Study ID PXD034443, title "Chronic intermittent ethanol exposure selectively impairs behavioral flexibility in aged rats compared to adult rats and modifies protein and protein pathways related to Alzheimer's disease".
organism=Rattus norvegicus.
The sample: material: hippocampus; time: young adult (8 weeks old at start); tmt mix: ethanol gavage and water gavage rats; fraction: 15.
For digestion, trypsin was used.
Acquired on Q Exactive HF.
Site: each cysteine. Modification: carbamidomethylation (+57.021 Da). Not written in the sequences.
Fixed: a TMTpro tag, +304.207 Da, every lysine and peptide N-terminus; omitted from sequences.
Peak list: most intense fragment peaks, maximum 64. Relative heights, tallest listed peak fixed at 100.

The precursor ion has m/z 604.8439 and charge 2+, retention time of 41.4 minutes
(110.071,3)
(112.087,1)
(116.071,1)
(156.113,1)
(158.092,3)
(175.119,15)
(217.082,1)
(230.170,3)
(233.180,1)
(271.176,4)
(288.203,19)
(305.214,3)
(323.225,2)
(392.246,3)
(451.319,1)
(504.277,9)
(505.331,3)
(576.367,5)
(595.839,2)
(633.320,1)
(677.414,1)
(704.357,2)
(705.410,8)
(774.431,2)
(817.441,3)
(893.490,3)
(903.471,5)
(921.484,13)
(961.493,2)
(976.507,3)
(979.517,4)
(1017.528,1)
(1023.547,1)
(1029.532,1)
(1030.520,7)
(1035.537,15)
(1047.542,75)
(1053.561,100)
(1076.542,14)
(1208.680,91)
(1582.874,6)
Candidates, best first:
1) SLAESELR (firm)
Modifications: only the fixed ones
Monoisotopic mass: 1207.6733 Da
Backbone bonds with an ion: 6 of 7
Taxon: Rattus norvegicus
Stretches of unproven order: S5-E6
Ions assigned:
  112.087 immonium R-NH3
  158.092 y1-NH3
  175.119 y1
  271.176 y2-NH3
  288.203 y2
  305.214 intact tag
  392.246 b1
  504.277 y4
  505.331 b2
  576.367 b3
  595.839 prec-H2O^2
  633.320 y5
  677.414 a4
  704.357 y6
  705.410 b4
  774.431 b5-H2O
  817.441 y7
  893.490 a6
  903.471 b6-H2O
  921.484 b6
  1208.680 prec